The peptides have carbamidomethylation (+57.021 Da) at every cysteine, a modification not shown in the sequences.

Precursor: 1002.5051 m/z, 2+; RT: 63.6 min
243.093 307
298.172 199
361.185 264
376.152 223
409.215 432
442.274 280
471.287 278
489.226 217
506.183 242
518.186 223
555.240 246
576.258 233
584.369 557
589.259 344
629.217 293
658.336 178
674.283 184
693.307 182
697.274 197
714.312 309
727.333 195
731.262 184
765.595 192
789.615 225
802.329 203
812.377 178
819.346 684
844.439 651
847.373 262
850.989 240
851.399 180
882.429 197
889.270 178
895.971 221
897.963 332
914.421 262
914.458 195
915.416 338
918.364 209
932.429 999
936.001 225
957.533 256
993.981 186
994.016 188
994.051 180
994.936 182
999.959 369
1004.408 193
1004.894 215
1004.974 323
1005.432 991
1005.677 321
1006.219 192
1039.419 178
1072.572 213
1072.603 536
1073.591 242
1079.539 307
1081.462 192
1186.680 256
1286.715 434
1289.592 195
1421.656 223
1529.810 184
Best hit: VM(+15.99)IDNETLPVEYLGGKPL - 80%
What each peak is: internal M(+15.99)ID at 376.152; y5 at 471.287; internal PVEY at 489.226; y6 at 584.369; b5 at 589.259; b7-NH3 at 802.329; b7 at 819.346; b8-H2O at 914.421; b8 at 932.429; y9-H2O at 957.533; y10 at 1072.603; y12 at 1286.715; y14 at 1529.810

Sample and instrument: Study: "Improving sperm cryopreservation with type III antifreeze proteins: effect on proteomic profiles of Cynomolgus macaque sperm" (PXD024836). Sample details: organism: Macaca fascicularis; material: sperm. Enzyme: trypsin. Which instrument? timsTOF Pro.